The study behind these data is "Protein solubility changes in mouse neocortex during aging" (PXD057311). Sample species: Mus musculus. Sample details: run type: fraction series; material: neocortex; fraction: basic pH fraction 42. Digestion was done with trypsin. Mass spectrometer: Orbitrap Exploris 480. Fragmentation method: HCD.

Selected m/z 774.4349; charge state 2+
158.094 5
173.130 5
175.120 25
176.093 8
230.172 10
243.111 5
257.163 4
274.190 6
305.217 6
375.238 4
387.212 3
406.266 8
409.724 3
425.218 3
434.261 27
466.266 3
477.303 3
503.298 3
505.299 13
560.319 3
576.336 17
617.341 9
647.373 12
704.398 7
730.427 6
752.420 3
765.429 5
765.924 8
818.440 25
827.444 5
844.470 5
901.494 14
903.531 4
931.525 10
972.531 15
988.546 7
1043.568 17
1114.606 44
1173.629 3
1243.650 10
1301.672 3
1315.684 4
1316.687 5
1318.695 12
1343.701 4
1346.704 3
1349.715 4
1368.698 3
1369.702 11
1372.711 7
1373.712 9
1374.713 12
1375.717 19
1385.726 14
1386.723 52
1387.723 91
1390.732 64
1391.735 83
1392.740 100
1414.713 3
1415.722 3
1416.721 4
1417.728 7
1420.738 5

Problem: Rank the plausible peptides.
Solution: [TMTpro]-EAAAGNIGGQTVR, near certain, 99%

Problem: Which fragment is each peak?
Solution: 158.094 is y1-NH3; 175.120 is y1; 243.111 is internal AGN; 257.163 is y2-NH3; 274.190 is y2; 305.217 is intact tag; 375.238 is y3; 406.266 is a1; 434.261 is b1; 477.303 is a2; 503.298 is y4; 505.299 is b2; 560.319 is y5; 576.336 is b3; 617.341 is y6; 647.373 is b4; 704.398 is b5; 730.427 is y7; 765.429 is p-H2O++; 765.924 is p-NH3++; 818.440 is b6; 827.444 is y8-NH3; 844.470 is y8; 901.494 is y9; 903.531 is a7; 931.525 is b7; 972.531 is y10; 988.546 is b8; 1043.568 is y11; 1114.606 is y12; 1173.629 is b10

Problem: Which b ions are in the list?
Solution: b1, b2, b3, b4, b5, b6, b7, b8 and b10.